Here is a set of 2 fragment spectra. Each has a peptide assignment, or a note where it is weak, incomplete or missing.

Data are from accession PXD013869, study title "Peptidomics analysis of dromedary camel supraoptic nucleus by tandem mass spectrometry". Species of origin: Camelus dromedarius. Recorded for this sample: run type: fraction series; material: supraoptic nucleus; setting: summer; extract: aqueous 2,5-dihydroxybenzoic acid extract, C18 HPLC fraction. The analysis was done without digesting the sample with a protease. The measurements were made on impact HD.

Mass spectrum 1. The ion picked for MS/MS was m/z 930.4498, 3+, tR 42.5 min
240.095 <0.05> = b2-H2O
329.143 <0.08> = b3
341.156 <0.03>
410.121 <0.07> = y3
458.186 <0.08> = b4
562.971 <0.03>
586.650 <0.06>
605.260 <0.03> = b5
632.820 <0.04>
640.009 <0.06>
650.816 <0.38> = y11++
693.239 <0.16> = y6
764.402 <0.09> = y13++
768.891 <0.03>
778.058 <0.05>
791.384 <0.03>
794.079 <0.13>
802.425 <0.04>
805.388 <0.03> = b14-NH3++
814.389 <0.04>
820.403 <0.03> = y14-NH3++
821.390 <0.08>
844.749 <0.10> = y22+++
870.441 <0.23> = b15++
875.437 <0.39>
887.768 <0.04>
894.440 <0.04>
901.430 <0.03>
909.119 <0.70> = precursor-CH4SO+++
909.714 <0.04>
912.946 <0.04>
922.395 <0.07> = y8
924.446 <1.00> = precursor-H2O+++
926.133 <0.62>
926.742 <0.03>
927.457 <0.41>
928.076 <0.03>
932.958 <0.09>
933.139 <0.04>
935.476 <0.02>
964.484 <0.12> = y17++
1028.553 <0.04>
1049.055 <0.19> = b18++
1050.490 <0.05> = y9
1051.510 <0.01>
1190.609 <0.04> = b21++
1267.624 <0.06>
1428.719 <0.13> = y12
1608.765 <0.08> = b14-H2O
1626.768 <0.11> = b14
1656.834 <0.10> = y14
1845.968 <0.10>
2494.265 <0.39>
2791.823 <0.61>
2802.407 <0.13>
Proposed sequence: (ac)-SQAEFEKAAEEVKHLKTKPADDEM(ox) - 99%

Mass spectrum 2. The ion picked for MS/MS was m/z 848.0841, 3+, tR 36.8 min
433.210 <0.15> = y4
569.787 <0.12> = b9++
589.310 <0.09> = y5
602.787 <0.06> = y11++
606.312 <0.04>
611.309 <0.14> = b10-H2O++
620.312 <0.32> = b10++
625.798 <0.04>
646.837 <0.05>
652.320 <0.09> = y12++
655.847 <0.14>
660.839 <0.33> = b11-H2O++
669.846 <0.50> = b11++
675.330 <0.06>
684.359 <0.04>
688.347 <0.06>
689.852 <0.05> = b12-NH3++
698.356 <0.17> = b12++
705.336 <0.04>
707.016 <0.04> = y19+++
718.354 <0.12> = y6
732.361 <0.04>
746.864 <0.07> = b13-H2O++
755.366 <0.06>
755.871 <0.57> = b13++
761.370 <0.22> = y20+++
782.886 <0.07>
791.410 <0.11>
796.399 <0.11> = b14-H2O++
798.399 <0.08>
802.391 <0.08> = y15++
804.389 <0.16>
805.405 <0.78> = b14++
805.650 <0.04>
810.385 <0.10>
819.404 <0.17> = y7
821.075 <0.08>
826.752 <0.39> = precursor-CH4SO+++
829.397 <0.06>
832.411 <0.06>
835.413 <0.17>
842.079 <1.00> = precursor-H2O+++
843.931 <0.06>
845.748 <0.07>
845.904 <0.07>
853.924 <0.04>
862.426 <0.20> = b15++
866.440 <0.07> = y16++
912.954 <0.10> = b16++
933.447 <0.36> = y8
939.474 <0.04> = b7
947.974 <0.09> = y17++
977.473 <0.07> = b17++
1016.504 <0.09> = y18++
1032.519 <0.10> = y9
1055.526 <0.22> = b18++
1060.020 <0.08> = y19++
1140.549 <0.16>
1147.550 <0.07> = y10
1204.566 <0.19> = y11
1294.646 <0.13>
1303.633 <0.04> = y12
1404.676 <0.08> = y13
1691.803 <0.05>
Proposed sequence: FIYSHYKQATVGDVNTERPGM(ox)L - 80%; FIYSHYKQATVGDVNTERP(ox)GML - 20%